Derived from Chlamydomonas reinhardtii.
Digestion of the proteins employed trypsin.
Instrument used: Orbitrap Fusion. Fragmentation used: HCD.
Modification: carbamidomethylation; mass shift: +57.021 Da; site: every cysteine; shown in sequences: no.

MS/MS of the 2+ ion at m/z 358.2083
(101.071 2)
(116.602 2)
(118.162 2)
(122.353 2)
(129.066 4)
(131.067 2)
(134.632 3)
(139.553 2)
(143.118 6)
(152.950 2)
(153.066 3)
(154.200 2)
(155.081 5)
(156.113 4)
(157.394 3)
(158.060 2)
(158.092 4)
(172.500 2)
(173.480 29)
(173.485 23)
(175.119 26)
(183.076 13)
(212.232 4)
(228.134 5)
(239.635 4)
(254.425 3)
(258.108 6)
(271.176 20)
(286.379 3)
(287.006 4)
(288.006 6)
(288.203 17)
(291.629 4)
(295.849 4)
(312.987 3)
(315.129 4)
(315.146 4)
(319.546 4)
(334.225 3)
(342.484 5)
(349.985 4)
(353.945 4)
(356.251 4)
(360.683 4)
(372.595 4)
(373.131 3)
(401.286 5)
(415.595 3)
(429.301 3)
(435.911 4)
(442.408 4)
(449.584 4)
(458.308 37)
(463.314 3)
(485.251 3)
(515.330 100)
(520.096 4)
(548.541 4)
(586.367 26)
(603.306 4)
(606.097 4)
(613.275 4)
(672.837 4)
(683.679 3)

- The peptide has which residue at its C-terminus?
  R, arginine.

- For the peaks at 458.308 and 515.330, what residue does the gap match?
  The gap equals 57.022 and corresponds to glycine (G), which has a residue mass of 57.021.

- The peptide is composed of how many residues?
  7 residues long.

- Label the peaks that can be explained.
  175.119 y1
288.203 y2
401.286 y3
458.308 y4
515.330 y5
586.367 y6
258.108 b3
315.129 b4
158.092 y1-NH3
271.176 y2-NH3
183.076 b2-H2O
101.071 internal-AG-CO
129.066 internal-AG
228.134 internal-GGI

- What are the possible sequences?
  [+42.0106]-SAGGILR (confidence 99%)

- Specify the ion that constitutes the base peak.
  Peak m/z 515.330 -> y5: the last 5 residues (GGILR), charge 1+.

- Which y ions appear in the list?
  y1, y2, y3, y4, y5 and y6.

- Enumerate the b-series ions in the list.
  b3 and b4.